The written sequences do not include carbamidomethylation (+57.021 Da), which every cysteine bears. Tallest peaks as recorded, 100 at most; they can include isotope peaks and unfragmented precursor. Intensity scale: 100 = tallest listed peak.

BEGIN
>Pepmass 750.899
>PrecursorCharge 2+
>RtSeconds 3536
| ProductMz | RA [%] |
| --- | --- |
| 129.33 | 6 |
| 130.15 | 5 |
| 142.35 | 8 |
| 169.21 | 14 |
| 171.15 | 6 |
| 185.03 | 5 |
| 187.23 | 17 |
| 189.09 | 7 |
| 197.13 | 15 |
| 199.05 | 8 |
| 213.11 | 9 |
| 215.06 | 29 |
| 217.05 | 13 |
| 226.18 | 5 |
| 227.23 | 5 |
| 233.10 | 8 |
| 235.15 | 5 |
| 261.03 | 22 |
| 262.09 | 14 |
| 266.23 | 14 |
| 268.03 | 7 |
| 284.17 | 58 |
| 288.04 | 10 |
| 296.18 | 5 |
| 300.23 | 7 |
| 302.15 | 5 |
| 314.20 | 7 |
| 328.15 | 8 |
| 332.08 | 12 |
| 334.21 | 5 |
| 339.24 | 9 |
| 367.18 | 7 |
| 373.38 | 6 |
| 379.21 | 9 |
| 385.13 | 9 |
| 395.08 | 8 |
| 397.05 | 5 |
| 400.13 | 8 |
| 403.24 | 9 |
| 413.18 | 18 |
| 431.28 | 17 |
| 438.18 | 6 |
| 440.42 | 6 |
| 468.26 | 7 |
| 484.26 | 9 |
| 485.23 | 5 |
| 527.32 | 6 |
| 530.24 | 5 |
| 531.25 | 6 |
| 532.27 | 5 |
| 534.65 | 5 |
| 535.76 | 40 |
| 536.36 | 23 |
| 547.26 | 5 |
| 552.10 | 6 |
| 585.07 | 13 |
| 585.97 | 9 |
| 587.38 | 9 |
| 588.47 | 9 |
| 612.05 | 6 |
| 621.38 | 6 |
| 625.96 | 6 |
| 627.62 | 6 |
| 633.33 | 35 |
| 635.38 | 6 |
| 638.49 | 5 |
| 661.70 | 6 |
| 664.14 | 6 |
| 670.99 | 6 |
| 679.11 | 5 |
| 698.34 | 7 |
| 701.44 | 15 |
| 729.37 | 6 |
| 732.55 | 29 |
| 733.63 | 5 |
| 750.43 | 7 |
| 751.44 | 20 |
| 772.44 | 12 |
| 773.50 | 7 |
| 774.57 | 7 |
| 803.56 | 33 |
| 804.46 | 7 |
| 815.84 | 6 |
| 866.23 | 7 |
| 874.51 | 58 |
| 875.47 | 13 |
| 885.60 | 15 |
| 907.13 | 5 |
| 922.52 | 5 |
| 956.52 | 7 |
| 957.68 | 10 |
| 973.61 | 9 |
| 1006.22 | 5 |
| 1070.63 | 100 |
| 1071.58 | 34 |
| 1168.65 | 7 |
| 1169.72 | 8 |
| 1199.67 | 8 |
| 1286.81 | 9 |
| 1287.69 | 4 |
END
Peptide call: LTSEPVAAVTDEIR, almost certain, 99%
From protein: Peptide deformylase (def, B7KVW5)
Organism: Methylorubrum extorquens
Precursor neutral mass: 1499.783 Da
Marked peaks:
- y10, 1070.63
- b3-H2O, 284.17
- y8, 874.51
- y10(2+), 535.76
- y5, 633.33
- y10 isotope, 1071.58
- y7, 803.56
- b2, 215.06
- y6, 732.55
- b4-H2O, 413.18
- b4, 431.28
- a2, 187.23
- b2-H2O, 197.13
- y8 isotope, 875.47
- y9, 973.61
- a4, 403.24
- y12, 1286.81
- y11, 1199.67
- b7, 698.34
- y7 isotope, 804.46
- y9-NH3, 956.52
- y6 isotope, 733.63
- b3, 302.15
- y4, 532.27
- y12 isotope, 1287.69

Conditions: The specimen is from Methylorubrum extorquens PA1. The proteins were cleaved with trypsin. The measurements used Orbitrap Fusion as the mass spectrometer and HCD for fragmentation. Low-resolution MS/MS; allow 0.5 m/z on fragment masses.